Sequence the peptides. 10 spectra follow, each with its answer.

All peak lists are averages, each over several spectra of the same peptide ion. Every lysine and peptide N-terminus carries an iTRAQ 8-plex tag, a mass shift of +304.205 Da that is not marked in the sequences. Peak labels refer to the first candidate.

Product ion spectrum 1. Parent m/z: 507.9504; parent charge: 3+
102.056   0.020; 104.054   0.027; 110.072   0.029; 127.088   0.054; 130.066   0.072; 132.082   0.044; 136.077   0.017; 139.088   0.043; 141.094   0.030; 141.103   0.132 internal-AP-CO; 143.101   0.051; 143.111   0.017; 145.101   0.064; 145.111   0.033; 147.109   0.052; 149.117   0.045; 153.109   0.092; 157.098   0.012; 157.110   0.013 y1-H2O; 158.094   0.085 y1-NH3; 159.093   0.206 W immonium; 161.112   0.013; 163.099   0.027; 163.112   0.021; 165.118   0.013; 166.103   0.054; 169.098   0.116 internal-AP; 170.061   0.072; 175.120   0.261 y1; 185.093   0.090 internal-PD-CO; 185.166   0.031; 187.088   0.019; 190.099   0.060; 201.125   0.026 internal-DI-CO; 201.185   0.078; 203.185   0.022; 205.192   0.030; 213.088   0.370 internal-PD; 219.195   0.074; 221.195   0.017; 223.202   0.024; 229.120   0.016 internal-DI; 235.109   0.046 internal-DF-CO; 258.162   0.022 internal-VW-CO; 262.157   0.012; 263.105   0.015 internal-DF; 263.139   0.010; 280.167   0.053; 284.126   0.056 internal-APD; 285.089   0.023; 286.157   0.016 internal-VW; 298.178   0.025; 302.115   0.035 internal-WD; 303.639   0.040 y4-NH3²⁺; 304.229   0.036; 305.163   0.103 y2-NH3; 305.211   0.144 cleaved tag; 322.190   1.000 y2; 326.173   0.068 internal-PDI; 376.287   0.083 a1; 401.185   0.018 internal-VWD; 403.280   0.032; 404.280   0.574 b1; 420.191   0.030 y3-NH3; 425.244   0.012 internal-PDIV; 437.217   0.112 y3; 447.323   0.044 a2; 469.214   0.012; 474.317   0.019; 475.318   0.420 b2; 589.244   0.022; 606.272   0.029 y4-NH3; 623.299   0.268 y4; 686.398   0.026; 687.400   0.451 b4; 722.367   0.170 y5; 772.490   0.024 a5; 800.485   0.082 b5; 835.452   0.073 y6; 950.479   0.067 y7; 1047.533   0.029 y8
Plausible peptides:
* VAPDIVWDFR, 99%
Elemental formula: C65[13C]7H108N17[15N]O18
Explained intensity: 78%
Order not fixed by the main ion series: none

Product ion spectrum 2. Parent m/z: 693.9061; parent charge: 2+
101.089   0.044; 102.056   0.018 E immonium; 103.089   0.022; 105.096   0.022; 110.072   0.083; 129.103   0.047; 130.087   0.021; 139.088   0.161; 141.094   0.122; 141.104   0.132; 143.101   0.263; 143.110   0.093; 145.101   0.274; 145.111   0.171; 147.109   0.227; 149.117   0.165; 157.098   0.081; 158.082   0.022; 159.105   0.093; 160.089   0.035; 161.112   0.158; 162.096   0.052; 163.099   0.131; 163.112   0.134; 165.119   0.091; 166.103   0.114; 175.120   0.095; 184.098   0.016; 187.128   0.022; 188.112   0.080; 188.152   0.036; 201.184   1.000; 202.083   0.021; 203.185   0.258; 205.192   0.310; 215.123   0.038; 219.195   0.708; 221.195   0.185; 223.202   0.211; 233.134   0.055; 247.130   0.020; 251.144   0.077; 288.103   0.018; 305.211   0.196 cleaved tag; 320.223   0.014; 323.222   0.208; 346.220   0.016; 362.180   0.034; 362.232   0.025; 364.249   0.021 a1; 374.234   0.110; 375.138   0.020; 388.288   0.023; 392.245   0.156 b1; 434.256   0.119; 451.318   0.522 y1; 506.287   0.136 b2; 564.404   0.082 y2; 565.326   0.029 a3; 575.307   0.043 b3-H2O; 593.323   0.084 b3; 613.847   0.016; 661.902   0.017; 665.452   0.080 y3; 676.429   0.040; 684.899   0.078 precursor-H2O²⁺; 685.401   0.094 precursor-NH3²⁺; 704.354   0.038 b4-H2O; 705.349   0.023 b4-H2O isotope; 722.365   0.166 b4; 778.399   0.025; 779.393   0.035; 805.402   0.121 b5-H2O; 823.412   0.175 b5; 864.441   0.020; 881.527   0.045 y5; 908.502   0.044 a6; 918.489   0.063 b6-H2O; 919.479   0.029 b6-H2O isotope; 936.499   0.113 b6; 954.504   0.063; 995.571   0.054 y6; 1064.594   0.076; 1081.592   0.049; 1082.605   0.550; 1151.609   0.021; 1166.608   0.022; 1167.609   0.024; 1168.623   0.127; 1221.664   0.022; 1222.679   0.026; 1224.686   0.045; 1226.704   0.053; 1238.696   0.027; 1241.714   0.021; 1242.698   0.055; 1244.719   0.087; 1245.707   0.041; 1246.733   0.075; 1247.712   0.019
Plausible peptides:
* SNSETIK, 99%
Elemental formula: C45[13C]14H103N15[15N]2O20
Explained intensity: 23%
Order not fixed by the main ion series: none

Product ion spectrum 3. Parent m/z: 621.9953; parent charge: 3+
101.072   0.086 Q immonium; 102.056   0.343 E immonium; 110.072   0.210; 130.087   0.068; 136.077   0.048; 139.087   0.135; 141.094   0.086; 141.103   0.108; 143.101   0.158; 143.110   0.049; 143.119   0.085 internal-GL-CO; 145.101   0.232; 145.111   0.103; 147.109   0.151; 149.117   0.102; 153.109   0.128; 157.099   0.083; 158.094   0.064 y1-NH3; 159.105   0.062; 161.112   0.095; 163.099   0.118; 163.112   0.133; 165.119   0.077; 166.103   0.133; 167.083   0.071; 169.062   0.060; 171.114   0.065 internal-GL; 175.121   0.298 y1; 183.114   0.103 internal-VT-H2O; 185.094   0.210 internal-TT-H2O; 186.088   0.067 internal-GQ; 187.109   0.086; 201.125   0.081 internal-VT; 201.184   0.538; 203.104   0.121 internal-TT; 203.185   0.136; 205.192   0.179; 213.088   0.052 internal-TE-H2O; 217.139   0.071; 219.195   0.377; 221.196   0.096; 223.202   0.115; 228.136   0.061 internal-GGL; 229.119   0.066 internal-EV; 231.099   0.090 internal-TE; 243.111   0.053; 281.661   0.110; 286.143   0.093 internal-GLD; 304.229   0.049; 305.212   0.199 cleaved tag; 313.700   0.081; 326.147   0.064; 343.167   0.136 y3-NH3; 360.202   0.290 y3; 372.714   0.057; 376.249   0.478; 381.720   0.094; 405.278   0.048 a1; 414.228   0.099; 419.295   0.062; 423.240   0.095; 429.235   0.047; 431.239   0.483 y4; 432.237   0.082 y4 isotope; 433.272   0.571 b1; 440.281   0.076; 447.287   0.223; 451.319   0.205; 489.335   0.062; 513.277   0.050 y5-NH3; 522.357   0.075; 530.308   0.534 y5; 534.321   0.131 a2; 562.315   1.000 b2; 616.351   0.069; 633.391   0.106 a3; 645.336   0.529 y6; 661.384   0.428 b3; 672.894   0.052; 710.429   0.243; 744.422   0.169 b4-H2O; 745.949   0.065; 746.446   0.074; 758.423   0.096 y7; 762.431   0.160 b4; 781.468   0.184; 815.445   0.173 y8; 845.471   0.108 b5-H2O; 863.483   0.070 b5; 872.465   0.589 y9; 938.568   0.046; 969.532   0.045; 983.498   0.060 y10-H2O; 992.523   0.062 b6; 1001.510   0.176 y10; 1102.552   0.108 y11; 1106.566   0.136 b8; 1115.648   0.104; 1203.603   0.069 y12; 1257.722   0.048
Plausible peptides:
* QEVTTEGGLDVAGQR, 99%
Elemental formula: C70[13C]7H130N23[15N]O29
Explained intensity: 55%
Order not fixed by the main ion series: G13-Q14

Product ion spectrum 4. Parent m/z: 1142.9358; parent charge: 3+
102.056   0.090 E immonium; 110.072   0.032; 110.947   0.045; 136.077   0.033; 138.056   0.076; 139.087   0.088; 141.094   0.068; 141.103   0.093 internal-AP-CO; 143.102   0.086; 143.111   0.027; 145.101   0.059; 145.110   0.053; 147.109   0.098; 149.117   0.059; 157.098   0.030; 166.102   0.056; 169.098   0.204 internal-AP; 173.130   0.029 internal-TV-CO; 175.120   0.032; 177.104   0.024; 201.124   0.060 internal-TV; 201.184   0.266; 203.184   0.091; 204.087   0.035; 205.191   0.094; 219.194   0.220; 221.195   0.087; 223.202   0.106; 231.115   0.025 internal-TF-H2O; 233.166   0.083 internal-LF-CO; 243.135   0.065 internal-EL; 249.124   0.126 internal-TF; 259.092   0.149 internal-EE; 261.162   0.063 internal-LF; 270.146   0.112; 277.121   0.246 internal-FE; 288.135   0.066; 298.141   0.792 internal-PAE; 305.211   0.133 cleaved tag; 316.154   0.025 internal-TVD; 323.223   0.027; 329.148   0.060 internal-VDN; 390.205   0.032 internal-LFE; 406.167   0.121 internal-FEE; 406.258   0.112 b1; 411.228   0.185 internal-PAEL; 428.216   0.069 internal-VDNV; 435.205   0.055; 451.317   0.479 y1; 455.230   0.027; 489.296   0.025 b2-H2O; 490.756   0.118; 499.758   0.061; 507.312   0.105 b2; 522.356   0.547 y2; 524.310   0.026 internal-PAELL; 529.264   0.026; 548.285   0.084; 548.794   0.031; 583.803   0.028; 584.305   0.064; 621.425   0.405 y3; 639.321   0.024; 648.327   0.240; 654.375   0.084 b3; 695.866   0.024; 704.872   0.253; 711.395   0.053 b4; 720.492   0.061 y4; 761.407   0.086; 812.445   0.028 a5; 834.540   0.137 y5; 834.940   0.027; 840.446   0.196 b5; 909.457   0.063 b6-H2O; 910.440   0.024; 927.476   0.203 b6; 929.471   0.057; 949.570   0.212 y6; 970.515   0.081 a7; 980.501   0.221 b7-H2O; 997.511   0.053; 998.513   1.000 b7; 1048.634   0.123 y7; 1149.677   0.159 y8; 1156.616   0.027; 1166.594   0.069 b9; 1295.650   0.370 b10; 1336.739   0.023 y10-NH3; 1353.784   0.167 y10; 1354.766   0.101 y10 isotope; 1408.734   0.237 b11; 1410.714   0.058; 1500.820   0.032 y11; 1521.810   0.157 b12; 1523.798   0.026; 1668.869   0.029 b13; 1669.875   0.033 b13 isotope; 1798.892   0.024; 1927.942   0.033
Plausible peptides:
* TTFGESAPAELLFEEFGFTVDNVVAK, 99%
Elemental formula: C144[13C]14H240N34[15N]2O48
Explained intensity: 71%
Order not fixed by the main ion series: P8-A9, G17-F18

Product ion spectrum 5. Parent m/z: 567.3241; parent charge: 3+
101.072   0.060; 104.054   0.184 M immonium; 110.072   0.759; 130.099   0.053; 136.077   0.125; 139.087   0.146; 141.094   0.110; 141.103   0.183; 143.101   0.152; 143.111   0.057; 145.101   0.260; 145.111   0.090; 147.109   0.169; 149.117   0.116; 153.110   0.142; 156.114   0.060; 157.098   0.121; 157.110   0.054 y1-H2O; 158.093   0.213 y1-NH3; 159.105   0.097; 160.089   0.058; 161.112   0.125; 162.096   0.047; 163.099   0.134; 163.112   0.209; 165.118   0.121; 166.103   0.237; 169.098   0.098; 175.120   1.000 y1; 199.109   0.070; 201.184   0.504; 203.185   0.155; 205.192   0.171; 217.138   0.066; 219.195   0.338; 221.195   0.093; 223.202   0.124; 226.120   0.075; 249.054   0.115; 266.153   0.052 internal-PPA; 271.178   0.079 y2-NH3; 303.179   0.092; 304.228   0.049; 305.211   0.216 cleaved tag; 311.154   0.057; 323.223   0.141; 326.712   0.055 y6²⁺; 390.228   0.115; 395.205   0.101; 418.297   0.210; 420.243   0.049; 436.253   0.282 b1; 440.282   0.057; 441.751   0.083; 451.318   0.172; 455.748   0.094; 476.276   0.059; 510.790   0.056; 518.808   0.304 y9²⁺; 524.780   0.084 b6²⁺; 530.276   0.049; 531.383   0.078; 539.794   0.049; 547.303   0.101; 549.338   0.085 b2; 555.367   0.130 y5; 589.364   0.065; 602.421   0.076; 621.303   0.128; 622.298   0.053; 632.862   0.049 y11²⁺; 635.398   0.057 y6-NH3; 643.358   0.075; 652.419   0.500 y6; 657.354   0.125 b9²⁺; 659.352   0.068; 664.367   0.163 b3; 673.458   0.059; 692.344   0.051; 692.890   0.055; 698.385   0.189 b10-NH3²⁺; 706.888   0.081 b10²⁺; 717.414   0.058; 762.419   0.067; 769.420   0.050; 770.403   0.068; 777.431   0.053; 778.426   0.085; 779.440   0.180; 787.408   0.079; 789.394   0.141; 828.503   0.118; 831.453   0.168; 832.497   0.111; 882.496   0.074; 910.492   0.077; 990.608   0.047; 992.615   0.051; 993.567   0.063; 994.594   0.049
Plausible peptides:
* MIDNNRPPAVLR, 99%
Elemental formula: C66[13C]7H126N23[15N]O20S
Explained intensity: 30%
Order not fixed by the main ion series: N4-R6, P8-A9

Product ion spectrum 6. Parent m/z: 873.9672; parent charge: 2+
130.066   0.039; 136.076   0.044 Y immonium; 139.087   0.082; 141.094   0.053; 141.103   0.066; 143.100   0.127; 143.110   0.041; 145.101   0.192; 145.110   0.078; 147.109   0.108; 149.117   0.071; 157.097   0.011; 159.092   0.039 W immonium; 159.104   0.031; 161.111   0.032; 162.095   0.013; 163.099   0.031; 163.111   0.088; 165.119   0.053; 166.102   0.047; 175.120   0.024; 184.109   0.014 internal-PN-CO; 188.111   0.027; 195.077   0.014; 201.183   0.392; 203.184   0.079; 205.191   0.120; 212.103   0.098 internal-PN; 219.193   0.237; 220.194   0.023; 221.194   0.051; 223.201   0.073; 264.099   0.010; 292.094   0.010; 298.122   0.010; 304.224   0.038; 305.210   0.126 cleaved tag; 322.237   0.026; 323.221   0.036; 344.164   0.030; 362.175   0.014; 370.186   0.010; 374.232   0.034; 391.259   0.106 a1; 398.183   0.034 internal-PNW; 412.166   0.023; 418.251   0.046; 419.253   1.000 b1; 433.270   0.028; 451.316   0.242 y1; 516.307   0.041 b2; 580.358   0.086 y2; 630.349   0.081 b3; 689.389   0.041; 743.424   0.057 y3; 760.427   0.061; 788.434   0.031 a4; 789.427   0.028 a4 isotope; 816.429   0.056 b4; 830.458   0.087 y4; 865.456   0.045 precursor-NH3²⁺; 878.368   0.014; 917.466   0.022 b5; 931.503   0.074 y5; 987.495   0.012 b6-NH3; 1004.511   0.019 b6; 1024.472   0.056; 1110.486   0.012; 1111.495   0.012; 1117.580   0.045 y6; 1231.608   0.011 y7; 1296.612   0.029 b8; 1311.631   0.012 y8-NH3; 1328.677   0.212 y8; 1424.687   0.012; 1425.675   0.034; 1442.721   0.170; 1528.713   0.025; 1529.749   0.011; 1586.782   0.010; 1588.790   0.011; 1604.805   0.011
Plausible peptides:
* NPNWTSYEK, 99%
Elemental formula: C65[13C]14H119N19[15N]2O23
Explained intensity: 47%
Order not fixed by the main ion series: none

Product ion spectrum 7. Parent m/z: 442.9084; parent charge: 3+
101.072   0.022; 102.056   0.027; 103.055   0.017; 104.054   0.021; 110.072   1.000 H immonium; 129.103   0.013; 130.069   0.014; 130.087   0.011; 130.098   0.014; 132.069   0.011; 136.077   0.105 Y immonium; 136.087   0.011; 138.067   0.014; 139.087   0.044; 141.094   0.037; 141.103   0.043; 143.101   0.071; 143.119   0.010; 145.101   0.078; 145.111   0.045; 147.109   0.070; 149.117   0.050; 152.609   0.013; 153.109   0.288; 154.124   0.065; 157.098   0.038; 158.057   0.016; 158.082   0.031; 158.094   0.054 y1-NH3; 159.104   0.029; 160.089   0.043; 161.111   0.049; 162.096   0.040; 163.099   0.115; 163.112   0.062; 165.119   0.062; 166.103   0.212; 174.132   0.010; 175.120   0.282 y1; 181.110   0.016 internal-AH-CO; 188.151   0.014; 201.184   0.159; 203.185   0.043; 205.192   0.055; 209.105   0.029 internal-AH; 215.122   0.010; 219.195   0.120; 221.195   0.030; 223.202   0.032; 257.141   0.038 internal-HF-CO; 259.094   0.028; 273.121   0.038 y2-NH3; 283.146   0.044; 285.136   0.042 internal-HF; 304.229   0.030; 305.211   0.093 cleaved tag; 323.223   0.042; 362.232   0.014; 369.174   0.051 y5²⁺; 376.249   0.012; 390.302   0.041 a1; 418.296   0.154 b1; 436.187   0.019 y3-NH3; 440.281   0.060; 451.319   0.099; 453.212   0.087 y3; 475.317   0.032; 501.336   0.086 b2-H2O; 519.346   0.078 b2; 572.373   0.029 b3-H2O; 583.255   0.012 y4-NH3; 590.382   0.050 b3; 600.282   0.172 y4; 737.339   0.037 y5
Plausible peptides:
* LTAHFYDR, 99%
Elemental formula: C54[13C]7H91N16[15N]O16
Explained intensity: 50%
Order not fixed by the main ion series: Y6-D7

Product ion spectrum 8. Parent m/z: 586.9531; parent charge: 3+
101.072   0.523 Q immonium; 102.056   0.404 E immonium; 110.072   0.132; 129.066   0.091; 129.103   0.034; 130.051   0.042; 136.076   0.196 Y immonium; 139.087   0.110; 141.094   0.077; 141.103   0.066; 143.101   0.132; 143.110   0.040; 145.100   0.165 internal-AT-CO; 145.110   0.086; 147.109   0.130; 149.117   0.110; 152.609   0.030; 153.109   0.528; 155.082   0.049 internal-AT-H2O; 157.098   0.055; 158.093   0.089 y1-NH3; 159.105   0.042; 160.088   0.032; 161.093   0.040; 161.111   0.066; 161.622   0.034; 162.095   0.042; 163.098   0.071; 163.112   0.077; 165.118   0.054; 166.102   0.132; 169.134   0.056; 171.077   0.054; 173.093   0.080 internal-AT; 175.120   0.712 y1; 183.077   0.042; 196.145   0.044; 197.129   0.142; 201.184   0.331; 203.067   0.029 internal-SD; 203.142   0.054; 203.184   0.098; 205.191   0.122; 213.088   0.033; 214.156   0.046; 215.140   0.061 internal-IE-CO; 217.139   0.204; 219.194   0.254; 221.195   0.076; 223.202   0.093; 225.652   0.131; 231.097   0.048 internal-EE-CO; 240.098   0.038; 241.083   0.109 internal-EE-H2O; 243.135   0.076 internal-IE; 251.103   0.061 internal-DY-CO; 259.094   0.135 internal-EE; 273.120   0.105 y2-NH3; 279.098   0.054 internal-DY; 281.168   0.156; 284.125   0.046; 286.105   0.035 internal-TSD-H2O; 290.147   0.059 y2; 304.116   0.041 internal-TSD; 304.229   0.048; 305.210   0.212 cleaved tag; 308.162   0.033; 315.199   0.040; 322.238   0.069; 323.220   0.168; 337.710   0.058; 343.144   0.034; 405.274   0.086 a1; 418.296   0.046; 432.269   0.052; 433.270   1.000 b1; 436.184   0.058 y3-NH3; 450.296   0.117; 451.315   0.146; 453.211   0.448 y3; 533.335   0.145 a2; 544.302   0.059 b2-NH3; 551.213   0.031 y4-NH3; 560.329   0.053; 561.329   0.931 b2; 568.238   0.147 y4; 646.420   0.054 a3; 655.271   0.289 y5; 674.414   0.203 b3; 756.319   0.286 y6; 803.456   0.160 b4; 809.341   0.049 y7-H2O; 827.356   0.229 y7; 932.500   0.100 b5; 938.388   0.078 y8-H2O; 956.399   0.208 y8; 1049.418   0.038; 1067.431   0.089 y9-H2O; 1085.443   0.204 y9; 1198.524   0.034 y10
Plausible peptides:
* QQIEEATSDYDR, 99%
Elemental formula: C66[13C]7H115N20[15N]O29
Explained intensity: 61%
Order not fixed by the main ion series: none

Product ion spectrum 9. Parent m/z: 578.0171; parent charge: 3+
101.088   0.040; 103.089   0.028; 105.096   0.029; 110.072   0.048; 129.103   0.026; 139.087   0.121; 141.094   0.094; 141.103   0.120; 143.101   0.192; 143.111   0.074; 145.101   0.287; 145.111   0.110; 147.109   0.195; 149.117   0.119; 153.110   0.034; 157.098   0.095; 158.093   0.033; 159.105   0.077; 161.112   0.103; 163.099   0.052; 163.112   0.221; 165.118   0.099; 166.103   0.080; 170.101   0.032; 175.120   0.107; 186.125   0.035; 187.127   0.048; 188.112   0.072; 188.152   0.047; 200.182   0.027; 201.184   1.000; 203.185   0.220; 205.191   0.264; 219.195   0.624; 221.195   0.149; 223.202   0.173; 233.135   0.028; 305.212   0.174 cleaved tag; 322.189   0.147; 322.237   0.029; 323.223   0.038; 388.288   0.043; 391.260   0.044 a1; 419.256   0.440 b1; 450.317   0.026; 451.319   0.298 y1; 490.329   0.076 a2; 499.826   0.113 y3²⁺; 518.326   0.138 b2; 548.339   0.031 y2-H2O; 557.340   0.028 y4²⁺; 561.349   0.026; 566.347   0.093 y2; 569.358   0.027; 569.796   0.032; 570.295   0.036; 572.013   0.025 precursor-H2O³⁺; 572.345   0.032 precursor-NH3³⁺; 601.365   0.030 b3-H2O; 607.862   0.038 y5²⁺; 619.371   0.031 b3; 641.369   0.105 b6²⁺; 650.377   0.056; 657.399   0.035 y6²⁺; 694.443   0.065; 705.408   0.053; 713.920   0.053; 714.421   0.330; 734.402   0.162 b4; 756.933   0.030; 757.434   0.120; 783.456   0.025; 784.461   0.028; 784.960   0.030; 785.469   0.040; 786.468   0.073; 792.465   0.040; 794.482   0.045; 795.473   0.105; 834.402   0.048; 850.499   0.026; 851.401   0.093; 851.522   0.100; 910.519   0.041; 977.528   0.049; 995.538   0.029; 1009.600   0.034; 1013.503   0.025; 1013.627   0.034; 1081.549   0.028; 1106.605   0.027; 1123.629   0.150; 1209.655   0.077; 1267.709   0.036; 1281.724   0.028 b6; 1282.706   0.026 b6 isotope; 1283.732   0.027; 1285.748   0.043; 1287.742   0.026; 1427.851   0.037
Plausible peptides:
* NVTDKDK, 99%
Elemental formula: C54[13C]21H130N19[15N]3O23
Explained intensity: 21%
Order not fixed by the main ion series: none

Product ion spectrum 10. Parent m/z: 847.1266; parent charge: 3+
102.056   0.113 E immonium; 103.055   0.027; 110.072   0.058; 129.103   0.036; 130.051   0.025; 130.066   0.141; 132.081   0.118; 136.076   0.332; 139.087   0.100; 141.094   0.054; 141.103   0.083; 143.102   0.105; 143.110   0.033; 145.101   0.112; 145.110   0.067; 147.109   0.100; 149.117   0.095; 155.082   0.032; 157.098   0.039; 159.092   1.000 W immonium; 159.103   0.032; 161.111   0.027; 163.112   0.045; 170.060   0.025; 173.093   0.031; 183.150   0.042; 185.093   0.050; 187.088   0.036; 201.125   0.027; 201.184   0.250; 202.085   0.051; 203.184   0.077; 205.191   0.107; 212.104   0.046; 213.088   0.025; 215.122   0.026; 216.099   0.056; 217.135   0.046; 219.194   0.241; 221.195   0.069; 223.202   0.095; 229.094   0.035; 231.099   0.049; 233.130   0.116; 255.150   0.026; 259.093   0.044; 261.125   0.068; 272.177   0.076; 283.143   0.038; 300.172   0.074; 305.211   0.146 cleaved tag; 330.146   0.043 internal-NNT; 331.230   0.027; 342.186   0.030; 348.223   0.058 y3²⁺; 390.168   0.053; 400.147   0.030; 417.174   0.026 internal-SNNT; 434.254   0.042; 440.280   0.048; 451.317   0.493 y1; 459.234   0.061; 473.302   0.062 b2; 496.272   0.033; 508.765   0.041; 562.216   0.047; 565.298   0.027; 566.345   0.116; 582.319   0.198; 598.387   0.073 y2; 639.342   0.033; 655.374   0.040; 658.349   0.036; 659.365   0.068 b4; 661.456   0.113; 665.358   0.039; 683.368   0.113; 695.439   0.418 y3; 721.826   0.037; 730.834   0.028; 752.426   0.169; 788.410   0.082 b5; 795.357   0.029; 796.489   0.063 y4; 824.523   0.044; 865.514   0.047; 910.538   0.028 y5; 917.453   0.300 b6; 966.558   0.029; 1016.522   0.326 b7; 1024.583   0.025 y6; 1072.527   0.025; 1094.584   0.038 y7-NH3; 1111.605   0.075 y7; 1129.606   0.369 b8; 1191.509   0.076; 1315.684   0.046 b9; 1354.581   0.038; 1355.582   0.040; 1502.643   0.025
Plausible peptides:
* PAGEEEVLWLSNNTPFK, 99%
Elemental formula: C102[13C]14H179N27[15N]2O34
Explained intensity: 43%
Order not fixed by the main ion series: P1-A2, G3-E4

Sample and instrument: Organism(s): Escherichia coli. The peptide ions were fragmented by HCD.